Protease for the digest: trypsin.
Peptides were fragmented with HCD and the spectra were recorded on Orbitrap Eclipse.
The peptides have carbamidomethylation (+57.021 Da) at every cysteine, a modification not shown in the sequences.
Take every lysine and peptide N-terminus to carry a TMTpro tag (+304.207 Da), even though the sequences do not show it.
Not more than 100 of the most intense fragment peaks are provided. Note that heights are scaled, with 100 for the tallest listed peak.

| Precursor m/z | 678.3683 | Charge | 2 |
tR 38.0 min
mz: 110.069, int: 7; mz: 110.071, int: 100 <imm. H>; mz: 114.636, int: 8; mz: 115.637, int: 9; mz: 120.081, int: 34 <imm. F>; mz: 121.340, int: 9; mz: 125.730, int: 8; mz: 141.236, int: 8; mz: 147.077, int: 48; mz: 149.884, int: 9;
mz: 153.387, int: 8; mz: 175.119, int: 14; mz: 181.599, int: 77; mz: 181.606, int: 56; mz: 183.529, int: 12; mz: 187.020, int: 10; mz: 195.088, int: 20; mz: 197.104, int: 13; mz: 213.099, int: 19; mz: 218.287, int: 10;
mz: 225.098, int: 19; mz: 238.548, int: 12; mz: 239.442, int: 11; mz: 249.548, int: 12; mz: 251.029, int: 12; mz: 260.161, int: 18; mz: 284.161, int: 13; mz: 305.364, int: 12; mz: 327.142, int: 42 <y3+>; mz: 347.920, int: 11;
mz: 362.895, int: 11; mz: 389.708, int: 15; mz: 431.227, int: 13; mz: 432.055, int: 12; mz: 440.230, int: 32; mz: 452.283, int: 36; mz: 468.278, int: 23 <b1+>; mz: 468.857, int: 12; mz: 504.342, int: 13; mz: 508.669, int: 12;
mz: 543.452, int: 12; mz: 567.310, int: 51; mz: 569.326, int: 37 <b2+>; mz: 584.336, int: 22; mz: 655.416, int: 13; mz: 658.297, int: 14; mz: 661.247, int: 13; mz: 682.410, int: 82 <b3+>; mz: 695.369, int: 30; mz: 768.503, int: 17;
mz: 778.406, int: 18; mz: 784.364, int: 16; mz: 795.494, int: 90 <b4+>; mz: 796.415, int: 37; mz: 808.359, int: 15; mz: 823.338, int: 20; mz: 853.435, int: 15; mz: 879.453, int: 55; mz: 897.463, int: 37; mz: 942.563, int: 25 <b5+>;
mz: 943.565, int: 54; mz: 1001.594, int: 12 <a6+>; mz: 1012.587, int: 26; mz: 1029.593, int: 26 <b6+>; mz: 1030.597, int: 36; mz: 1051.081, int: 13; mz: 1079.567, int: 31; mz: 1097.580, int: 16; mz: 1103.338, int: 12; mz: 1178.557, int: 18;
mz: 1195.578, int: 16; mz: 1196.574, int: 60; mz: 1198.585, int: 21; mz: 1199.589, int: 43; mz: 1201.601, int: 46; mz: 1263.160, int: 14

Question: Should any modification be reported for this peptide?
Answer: No.

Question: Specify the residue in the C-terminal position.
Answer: Asparagine, written N.

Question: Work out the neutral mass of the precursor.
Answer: 1354.722 Da, the result of (m/z minus 1.00728) times 2.

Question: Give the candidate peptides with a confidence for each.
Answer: YTLLFSHGN, probability 98%